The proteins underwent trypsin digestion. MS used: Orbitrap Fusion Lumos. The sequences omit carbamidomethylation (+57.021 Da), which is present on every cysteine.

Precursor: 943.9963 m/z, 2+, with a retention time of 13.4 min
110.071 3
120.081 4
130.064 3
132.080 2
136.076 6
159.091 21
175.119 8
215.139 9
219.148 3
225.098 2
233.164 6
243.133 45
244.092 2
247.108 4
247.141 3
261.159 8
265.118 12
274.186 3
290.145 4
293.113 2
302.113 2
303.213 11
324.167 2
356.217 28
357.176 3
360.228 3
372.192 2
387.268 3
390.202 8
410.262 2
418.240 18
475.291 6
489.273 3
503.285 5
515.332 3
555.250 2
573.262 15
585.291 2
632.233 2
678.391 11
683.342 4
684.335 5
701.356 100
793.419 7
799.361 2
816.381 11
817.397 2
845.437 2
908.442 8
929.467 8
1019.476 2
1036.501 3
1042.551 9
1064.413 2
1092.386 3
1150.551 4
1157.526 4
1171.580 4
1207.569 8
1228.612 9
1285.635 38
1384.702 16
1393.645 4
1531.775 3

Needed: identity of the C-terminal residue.
It is lysine (K).

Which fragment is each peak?
303.213 (y2 +RK) | 418.240 (y3 +D) | 701.356 (y6 +PAD) | 816.381 (y7 +D) | 929.467 (y8 +I) | 1042.551 (y9 +L) | 1228.612 (y11 +GE) | 1285.635 (y12 +G) | 1384.702 (y13 +V) | 1531.775 (y14 +F) | 243.133 (b2 +IE) | 356.217 (b3 +L) | 503.285 (b4 +F) | 845.437 (b8) | 683.342 (y6-18) | 684.335 (y6-17) | 799.361 (y7-17) | 215.139 (a2) | 475.291 (a4) | 219.148 (int. FV-28) | 233.164 (int. LF-28) | 244.092 (int. GGE) | 247.141 (int. FV) | 261.159 (int. LF) | 357.176 (int. GGEL) | 360.228 (int. LFV) | 372.192 (int. ELF-18) | 390.202 (int. ELF) | 489.273 (int. ELFV) | 555.250 (int. PADDR) | 120.081 (Imm-F)

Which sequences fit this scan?
IELFVGGELIDPADDRK
Confidence: 99%

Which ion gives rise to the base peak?
m/z 701.356 is y6: the last 6 residues (PADDRK), charge 1+.

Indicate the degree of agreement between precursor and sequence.
A theoretical m/z of 943.9965 puts the error at -0.3 ppm.

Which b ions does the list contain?
b2, b3, b4 and b8.

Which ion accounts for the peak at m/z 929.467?
m/z 929.467 is assigned as y8, that is, the last 8 residues (IDPADDRK), charge 1+.